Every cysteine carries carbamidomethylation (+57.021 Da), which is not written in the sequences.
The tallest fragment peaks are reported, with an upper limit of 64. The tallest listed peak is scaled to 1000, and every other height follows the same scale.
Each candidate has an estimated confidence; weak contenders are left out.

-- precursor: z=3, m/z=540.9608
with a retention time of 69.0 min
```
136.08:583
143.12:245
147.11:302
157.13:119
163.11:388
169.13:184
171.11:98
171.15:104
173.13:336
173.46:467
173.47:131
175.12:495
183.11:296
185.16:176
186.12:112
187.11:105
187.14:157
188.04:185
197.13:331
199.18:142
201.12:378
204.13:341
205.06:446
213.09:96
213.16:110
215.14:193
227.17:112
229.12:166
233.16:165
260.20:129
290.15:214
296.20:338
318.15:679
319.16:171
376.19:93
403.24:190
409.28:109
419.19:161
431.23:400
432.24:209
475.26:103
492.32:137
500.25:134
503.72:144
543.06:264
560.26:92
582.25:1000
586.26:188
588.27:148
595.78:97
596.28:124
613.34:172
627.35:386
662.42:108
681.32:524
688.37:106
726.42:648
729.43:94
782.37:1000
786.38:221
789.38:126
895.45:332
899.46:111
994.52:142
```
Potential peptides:
* GM(ox)IIPVVITVYEDR - moderate, 75%
* GM(ox)LIPVVITVYEDR - very weak, 20%
The I/L forms fit the peaks equally well.
Neutral mass: 1619.861 Da
Ion assignments (best match):
y1	175.12
y2	290.15
y3	419.19
y4	582.25
y5	681.32
y6	782.37
y7	895.45
y8	994.52
b2	205.06
b3	318.15
b4	431.23
b6	627.35
b7	726.42
b7-CH4SO	662.42
a4	403.24
internal-PV-CO	169.13
internal-TV-CO	173.13
internal-TV-H2O	183.11
internal-VI-CO	185.16
internal-IT-CO	187.14
internal-PV	197.13
internal-II-CO	199.18
internal-TV	201.12
internal-VI	213.16
internal-IT	215.14
internal-II	227.17
internal-PVV	296.20
internal-IPVV	409.28
imm. Y	136.08

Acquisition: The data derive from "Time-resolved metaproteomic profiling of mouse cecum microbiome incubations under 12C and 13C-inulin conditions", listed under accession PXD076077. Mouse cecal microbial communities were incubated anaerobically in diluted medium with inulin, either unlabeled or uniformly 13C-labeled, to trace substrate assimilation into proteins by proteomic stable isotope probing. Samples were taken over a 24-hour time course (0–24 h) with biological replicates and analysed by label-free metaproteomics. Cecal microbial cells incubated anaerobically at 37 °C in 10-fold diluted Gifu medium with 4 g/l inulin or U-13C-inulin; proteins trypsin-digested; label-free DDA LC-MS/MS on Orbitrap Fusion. The protease here was trypsin. Run on Orbitrap Fusion, fragmented with HCD.